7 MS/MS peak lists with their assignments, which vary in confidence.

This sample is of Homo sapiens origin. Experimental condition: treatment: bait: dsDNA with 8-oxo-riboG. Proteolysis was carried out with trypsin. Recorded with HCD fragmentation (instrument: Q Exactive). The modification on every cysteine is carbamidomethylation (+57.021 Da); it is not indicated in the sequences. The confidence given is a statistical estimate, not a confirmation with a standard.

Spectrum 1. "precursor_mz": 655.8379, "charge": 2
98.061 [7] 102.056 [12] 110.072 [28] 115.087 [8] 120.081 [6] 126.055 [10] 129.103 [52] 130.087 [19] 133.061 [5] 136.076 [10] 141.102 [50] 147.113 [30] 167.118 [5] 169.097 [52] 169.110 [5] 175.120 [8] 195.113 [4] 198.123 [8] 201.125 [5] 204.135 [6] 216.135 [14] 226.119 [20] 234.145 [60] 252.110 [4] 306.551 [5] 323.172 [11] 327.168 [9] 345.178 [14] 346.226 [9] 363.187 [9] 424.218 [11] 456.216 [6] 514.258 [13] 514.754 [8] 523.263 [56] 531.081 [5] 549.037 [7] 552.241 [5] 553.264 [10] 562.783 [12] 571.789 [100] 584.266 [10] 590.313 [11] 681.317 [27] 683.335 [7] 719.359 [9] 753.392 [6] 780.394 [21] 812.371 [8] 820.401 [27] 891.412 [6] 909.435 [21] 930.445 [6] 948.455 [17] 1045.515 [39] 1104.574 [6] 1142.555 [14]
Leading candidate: PAPPQTEQVESK
Assignment confidence: confident, 99%
Modified residues: none; Matched intensity: 79%; Measured neutral mass: 1309.661 Da; Order not fixed by the main ion series: P1-A2, Q8-V9
Annotation:
* 102.056 = immonium E
* 129.103 = y1-H2O
* 130.087 = y1-NH3
* 141.102 = a2
* 147.113 = y1
* 167.118 = int. PP-CO
* 169.097 = b2
* 195.113 = int. PP
* 198.123 = int. PQ-CO
* 216.135 = y2-H2O
* 226.119 = int. PQ
* 234.145 = y2
* 323.172 = int. PPQ
* 327.168 = int. PQT
* 345.178 = y3-H2O
* 363.187 = y3
* 424.218 = int. PPQT
* 514.258 = y9-H2O²⁺
* 514.754 = y9-NH3²⁺
* 523.263 = y9²⁺
* 553.264 = int. PPQTE
* 562.783 = y10-H2O²⁺
* 571.789 = y10²⁺
* 584.266 = int. PQTEQ
* 590.313 = y5
* 681.317 = int. PPQTEQ
* 683.335 = int. PQTEQV
* 719.359 = y6
* 820.401 = y7
* 930.445 = y8-H2O
* 948.455 = y8
* 1045.515 = y9
* 1142.555 = y10

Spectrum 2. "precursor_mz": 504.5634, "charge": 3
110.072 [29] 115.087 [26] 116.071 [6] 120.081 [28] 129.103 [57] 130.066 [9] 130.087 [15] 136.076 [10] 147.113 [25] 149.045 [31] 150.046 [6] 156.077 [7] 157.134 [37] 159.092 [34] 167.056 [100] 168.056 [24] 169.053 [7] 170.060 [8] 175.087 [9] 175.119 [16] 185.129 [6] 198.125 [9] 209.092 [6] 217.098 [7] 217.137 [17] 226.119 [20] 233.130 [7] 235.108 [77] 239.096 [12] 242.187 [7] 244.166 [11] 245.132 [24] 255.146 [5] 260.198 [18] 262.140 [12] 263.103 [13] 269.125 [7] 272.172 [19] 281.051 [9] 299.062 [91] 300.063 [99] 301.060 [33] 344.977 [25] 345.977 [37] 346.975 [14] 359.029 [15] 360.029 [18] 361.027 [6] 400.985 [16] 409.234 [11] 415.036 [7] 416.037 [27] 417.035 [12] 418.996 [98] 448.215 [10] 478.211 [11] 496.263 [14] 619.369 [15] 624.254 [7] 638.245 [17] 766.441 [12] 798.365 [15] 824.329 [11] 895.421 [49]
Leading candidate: DFEPQPGNMSHPR
Assignment confidence: probable, 95%
Modified residues: none; Matched intensity: 20%; Measured neutral mass: 1510.668 Da; Order not fixed by the main ion series: D1-F2, E3-Q5, G7-M9
Annotation:
* 110.072 = immonium H
* 120.081 = immonium F
* 175.119 = y1
* 235.108 = a2
* 255.146 = y2-NH3
* 263.103 = b2
* 272.172 = y2
* 409.234 = y3
* 448.215 = y8²⁺
* 496.263 = y4
* 798.365 = y7
* 895.421 = y8

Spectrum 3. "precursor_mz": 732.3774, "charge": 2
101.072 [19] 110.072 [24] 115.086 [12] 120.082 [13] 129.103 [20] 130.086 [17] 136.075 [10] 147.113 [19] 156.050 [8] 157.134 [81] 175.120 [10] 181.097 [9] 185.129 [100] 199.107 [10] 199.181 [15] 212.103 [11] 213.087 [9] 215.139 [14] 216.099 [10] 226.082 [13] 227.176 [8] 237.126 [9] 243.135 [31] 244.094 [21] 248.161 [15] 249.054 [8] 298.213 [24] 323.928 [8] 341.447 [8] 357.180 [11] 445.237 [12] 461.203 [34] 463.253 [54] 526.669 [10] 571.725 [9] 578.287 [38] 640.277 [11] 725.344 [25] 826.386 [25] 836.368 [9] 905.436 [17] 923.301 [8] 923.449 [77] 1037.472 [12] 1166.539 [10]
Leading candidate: ALIENPTFDSQTK
Assignment confidence: confident, 99%
Modified residues: none; Matched intensity: 82%; Measured neutral mass: 1462.740 Da; Order not fixed by the main ion series: A1-L2, E4-N5, S10-Q11
Annotation:
* 101.072 = immonium Q
* 120.082 = immonium F
* 129.103 = y1-H2O
* 130.086 = y1-NH3
* 147.113 = y1
* 157.134 = a2
* 181.097 = int. PT-H2O
* 185.129 = b2
* 199.107 = int. PT
* 199.181 = int. LI-CO
* 212.103 = int. NP
* 215.139 = int. IE-CO
* 216.099 = int. SQ
* 226.082 = int. EN-H2O
* 227.176 = int. LI
* 243.135 = int. IE
* 244.094 = int. EN
* 248.161 = y2
* 298.213 = b3
* 357.180 = int. IEN
* 445.237 = y4-H2O
* 461.203 = int. PTFD
* 463.253 = y4
* 578.287 = y5
* 725.344 = y6
* 826.386 = y7
* 905.436 = y8-H2O
* 923.449 = y8
* 1166.539 = y10

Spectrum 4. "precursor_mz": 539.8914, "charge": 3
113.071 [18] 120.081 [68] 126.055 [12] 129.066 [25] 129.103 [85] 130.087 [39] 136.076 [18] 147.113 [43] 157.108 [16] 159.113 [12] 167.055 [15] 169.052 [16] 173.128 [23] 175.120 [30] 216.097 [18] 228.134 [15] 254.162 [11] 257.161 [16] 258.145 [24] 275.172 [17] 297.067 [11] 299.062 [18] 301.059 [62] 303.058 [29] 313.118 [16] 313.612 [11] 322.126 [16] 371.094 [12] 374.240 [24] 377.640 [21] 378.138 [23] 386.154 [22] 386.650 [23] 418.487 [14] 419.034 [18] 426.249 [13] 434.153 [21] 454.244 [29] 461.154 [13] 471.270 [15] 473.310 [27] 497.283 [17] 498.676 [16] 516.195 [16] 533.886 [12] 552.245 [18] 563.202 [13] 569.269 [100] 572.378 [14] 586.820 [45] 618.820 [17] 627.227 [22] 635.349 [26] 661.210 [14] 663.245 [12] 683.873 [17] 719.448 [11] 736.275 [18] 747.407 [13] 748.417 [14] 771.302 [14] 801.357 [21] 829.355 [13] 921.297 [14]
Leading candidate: RPAEDMEEEQAFK + a calcium ion in place of two protons (+37.947 Da) (site open)
Assignment confidence: probable, 90%
Measured neutral mass: 1616.652 Da
Annotation:
* 120.081 = immonium F
* 129.103 = y1-H2O
* 130.087 = y1-NH3
* 147.113 = y1
* 254.162 = b2
* 426.249 = a4
* 434.153 = b7²⁺
* 454.244 = b4
* 498.676 = b8²⁺
* 516.195 = y8-H2O²⁺
* 533.886 = precursor-H2O³⁺
* 552.245 = b5-NH3
* 563.202 = b9²⁺
* 569.269 = b5
* 627.227 = b10²⁺
* 736.275 = b12²⁺

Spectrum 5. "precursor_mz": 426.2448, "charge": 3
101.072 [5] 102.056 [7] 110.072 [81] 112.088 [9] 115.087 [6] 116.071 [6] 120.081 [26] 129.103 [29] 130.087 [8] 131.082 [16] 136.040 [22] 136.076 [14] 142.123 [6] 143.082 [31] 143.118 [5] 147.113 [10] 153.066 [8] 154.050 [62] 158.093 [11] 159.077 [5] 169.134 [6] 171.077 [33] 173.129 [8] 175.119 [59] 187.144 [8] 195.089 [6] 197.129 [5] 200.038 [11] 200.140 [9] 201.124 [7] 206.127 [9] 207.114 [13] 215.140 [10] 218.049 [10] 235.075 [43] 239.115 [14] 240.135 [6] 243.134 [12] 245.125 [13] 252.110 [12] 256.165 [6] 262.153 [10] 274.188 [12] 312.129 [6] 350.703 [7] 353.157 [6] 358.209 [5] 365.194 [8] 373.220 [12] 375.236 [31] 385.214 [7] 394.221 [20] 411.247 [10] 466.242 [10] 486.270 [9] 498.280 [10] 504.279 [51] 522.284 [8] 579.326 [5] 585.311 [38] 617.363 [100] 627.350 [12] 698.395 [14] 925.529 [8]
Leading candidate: LTHNLLSSHVR
Assignment confidence: confident, 99%
Modified residues: none; Matched intensity: 32%; Measured neutral mass: 1275.713 Da; Order not fixed by the main ion series: L1-T2
Annotation:
* 110.072 = immonium H
* 112.088 = immonium R-NH3
* 158.093 = y1-NH3
* 175.119 = y1
* 187.144 = a2
* 197.129 = b2-H2O
* 206.127 = y3²⁺
* 215.140 = b2
* 274.188 = y2
* 312.129 = int. SSH
* 353.157 = int. THN
* 365.194 = int. HNL
* 394.221 = y3-NH3
* 411.247 = y3
* 466.242 = b4
* 498.280 = y4
* 579.326 = b5
* 585.311 = y5
* 698.395 = y6
* 925.529 = y8

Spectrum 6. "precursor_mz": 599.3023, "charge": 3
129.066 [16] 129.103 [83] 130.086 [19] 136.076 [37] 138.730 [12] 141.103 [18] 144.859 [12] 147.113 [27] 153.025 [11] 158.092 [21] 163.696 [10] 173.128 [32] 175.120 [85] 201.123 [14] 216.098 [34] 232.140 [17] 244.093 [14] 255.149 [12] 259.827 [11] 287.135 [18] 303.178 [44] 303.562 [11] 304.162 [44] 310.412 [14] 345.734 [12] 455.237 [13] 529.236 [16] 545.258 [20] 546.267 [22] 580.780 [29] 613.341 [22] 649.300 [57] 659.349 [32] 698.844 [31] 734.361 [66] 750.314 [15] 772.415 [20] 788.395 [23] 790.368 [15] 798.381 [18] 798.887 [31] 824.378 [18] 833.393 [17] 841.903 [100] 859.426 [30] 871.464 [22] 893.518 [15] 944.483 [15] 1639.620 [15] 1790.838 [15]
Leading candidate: none found
Measured neutral mass: 1794.885 Da

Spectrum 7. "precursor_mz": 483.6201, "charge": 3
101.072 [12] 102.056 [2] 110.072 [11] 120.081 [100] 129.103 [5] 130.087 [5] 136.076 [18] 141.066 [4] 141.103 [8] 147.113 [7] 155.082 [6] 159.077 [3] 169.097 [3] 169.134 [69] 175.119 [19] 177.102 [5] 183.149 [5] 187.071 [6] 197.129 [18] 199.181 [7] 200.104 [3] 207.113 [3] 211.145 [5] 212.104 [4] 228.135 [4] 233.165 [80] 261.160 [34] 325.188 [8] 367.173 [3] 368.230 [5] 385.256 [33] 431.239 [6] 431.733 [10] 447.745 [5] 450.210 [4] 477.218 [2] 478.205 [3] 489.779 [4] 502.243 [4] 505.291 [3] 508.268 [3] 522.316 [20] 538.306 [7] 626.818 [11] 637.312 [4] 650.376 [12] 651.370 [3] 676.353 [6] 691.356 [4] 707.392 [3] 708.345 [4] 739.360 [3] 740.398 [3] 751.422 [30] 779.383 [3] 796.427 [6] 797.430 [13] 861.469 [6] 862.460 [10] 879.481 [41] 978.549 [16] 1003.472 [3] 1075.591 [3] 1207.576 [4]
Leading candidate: FLIPVQTQHPIR
Assignment confidence: confident, 99%
Modified residues: none; Matched intensity: 76%; Measured neutral mass: 1447.838 Da; Order not fixed by the main ion series: F1-L2, P10-I11
Annotation:
* 101.072 = immonium Q
* 110.072 = immonium H
* 120.081 = immonium F
* 169.134 = int. PV-CO
* 175.119 = y1
* 183.149 = int. IP-CO
* 197.129 = int. PV
* 211.145 = int. IP
* 228.135 = int. VQ
* 233.165 = a2
* 261.160 = b2
* 325.188 = int. PVQ
* 367.173 = int. TQH
* 368.230 = y3-NH3
* 385.256 = y3
* 431.239 = y7-H2O²⁺
* 431.733 = y7-NH3²⁺
* 489.779 = y8²⁺
* 505.291 = y4-NH3
* 522.316 = y4
* 538.306 = y9²⁺
* 650.376 = y5
* 691.356 = int. PVQTQH
* 751.422 = y6
* 861.469 = y7-H2O
* 862.460 = y7-NH3
* 879.481 = y7
* 978.549 = y8